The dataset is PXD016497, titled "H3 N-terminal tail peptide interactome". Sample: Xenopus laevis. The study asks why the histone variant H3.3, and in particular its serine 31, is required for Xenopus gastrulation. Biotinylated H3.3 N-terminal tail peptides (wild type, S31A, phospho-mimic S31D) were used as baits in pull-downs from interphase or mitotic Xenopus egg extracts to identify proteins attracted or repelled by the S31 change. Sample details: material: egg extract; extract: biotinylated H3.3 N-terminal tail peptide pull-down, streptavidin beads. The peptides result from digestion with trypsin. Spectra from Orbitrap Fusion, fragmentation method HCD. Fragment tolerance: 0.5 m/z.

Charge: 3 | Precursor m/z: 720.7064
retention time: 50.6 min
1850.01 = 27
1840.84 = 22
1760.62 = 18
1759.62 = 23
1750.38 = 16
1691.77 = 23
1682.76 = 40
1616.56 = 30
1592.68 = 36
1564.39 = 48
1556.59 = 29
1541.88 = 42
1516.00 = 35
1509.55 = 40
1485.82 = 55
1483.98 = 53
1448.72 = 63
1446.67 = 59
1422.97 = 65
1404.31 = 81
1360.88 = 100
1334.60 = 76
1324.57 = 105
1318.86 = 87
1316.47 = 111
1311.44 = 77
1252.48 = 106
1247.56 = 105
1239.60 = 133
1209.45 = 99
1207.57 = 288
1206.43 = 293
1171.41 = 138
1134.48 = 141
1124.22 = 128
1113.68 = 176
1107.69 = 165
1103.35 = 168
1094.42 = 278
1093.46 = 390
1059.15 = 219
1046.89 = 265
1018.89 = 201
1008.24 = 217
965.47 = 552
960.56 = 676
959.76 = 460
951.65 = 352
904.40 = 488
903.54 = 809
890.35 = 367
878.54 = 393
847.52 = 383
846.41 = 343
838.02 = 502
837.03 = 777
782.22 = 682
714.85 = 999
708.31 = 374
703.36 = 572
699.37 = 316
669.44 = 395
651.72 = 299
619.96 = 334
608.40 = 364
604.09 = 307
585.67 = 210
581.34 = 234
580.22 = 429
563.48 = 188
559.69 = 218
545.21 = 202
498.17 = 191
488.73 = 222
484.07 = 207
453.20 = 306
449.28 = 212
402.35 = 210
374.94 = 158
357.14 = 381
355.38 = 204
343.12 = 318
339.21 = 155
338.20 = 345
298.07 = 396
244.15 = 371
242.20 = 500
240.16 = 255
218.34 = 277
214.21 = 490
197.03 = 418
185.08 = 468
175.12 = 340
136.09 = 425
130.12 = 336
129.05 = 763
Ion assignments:
- y1 +R, 175.12
- y4 +NYQ, 580.22
- y5 +Q, 708.31
- y7 +KE, 965.47
- y8 +Q, 1093.46
- y9++ +I, 604.09
- y10 +Q, 1334.60
- y11+++ +E, 488.73
- y13++ +QV, 846.41
- y14++ +D, 903.54
- y15++ +L, 959.76
- b2 +QL, 242.20
- y11-NH3, 1446.67
- b3-NH3, 338.20
- b4-NH3, 453.20
- b15-NH3, 1840.84
- a2, 214.21
- parent-H2O+++, 714.85
- imm(Y), 136.09
- y8 isotope, 1094.42
Best match: QLLDQVEQIQKEQNYQR
Assignment confidence: 99%
Calculated mass: 2159.0971 Da; Precursor error: +0.1 ppm; Explained intensity: 31%; Bond coverage: 11 of 16; Observed mass: 2159.097 Da